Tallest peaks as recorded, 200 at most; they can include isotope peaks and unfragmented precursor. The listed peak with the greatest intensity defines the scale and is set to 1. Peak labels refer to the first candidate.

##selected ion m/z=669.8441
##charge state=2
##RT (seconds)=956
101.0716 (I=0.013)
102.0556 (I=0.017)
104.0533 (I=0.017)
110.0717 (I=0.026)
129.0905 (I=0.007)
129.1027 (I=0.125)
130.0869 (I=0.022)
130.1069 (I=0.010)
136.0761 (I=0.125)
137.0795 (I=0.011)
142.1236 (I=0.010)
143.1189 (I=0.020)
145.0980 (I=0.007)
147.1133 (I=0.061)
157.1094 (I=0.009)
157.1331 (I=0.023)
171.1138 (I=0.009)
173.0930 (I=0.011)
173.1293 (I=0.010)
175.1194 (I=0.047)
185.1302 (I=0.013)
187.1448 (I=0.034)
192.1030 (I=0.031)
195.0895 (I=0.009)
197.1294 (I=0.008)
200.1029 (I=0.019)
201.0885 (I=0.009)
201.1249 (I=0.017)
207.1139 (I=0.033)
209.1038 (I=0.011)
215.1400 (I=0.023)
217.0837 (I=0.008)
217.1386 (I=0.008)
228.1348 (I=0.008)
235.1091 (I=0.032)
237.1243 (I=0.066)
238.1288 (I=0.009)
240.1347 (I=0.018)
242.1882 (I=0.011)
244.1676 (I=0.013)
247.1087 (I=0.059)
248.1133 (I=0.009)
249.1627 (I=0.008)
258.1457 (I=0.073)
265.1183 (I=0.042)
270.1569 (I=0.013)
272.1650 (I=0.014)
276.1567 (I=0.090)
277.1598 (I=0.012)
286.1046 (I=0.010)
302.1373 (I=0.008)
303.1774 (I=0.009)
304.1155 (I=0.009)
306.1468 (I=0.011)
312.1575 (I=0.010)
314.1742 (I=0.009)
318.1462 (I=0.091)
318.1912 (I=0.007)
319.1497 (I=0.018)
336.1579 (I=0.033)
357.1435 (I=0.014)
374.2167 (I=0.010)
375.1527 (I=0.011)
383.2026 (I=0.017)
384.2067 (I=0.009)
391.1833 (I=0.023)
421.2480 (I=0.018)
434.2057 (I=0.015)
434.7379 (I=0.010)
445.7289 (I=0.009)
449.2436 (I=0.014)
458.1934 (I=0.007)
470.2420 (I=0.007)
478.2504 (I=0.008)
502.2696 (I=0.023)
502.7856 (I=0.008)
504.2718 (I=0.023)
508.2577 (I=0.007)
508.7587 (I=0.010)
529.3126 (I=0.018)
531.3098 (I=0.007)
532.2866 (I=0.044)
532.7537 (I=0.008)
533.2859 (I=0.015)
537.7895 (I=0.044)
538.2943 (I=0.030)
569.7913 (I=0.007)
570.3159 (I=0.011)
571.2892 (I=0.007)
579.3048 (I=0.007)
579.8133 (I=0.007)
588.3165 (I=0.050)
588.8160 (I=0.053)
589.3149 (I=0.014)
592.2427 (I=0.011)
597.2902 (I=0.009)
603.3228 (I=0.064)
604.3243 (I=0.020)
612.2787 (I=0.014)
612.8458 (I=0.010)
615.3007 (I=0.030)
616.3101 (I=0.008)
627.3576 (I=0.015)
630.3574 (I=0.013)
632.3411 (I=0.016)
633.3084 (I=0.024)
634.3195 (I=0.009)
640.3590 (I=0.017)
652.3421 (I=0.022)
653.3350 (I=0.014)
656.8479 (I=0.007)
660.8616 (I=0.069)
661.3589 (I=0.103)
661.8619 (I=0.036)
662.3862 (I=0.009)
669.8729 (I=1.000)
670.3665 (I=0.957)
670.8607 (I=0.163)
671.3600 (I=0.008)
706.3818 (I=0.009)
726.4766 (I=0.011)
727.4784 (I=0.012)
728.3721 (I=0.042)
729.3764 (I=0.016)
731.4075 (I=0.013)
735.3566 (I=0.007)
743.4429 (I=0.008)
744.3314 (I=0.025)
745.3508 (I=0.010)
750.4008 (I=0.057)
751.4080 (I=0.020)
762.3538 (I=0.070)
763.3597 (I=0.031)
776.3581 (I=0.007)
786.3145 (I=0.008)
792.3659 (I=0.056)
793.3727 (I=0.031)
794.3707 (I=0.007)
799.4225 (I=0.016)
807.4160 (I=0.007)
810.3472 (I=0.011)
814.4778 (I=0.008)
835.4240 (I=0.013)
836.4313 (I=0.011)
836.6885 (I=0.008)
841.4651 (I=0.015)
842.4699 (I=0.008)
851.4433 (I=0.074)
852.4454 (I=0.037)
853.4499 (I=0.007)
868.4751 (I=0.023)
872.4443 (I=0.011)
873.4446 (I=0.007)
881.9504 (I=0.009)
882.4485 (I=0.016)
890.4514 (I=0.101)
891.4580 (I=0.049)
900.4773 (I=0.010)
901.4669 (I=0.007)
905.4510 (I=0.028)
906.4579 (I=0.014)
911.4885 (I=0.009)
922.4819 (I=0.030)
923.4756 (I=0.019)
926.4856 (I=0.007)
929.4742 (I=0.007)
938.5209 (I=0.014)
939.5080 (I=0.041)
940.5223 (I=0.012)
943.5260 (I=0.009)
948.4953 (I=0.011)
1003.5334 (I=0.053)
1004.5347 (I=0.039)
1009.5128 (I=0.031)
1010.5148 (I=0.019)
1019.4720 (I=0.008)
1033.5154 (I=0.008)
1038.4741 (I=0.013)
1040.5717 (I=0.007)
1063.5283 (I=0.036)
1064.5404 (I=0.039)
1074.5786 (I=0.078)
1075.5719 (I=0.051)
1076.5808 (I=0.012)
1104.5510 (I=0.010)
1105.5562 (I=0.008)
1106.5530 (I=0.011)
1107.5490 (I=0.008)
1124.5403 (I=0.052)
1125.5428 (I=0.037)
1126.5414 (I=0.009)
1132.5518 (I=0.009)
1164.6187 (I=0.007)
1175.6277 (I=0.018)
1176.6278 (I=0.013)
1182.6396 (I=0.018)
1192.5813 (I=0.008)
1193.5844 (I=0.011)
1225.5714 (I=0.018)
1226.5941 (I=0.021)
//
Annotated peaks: E immonium 102.0556, y1-H2O 129.1027, y1-NH3 130.0869, y1-H2O isotope 130.1069, Y immonium 136.0761, Y immonium isotope 137.0795, int(TA-CO) 145.0980, y1 147.1133, int(AL-CO) 157.1331, int(TA) 173.0930, int(AL) 185.1302, a2 237.1243, a2 isotope 238.1288, int(LK) 242.1882, b2-H2O 247.1087, b2-H2O isotope 248.1133, y2-H2O 258.1457, b2 265.1183, y2 276.1567, y2 isotope 277.1598, b3-H2O 318.1462, b3-H2O isotope 319.1497, b3 336.1579, y3 391.1833, a4 421.2480, y7++ 445.7289, b4 449.2436, y8++ 502.2696, y4 504.2718, y9++ 537.7895, y9++ isotope 538.2943, y10-H2O++ 579.3048, y10++ 588.3165, y10++ isotope 588.8160, y10++ 2nd isotope 589.3149, y5-H2O 615.3007, y5 633.3084, b6 706.3818, y6-H2O 744.3314, y6 762.3538, y6 isotope 763.3597, b7 835.4240, b7 isotope 836.4313, y7-H2O 872.4443, y7-H2O isotope 873.4446, y7 890.4514, y7 isotope 891.4580, b8 948.4953, y8 1003.5334, y8 isotope 1004.5347, b9 1063.5283, b9 isotope 1064.5404, y9 1074.5786, y10 1175.6277, y10 isotope 1176.6278, b10 1192.5813, b10 isotope 1193.5844
Candidate: YTALKEELDEK
Chance of being right: 0.99
Modifications: none | Monoisotopic mass: 1337.6715 Da | Mass error: +1.6 ppm | Backbone bonds with an ion: 10 of 10 | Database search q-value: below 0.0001 | Protein: Uncharacterized protein (DVU_1455, Q72C29) | Organism: Nitratidesulfovibrio vulgaris
Probably co-isolated: ITDSATFAGTAQR/2 at m/z 669.84, with y1 175.1194, b2 215.1400, y2 303.1774, y3 374.2167, y5 532.2866, y6 603.3228, y8 851.4433, y9 922.4819, y10 1009.5128, y11 1124.5403

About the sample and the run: The study covers Nitratidesulfovibrio vulgaris str. Hildenborough and Methanococcus maripaludis S2. Recorded for this sample: material: whole cells; medium: CCMA medium, anaerobic, 37 °C; time: stationary phase. Protease: trypsin. The instrument in this experiment was Orbitrap Exploris 480; ions were fragmented by HCD.